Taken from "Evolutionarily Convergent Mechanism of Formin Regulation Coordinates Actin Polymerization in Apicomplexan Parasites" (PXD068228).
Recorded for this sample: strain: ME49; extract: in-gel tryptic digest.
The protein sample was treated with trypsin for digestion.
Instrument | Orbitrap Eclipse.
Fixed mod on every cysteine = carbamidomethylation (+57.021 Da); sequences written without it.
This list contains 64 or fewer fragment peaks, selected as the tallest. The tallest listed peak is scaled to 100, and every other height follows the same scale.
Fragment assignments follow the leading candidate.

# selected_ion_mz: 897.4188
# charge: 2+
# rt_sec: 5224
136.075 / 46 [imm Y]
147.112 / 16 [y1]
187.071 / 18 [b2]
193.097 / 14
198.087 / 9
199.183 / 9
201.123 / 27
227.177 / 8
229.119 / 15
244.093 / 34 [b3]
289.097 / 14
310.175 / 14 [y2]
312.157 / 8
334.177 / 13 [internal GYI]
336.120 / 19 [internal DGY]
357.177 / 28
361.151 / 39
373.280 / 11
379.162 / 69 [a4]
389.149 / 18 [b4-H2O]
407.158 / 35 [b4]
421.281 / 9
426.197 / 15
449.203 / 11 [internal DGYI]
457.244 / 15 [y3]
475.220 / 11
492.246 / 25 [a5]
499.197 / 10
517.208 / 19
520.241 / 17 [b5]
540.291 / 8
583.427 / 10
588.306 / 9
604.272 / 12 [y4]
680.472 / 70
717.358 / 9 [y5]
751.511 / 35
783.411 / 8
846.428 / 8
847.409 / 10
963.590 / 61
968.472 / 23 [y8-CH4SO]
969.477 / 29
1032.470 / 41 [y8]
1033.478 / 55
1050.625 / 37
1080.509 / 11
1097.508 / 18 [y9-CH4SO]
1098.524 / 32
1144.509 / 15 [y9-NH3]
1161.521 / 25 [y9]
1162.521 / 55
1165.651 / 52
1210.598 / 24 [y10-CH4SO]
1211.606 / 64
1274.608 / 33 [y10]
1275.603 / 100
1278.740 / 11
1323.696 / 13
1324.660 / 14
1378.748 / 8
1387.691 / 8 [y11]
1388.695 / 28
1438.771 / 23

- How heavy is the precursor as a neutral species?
  1792.823 Da, i.e. (m/z − 1.00728) × 2.

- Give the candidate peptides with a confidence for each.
    ADGYILEGEELM[Oxidation]FYK | 0.99
Probably co-isolated: DIQCLDSPDAPPILLK (2+, m/z 897.97): b2 229.119 | b3 357.177 | y3 373.280 | b4 517.208 | y6 680.472 | y7 751.511 | y9 963.590 | y10 1050.625 | y11 1165.651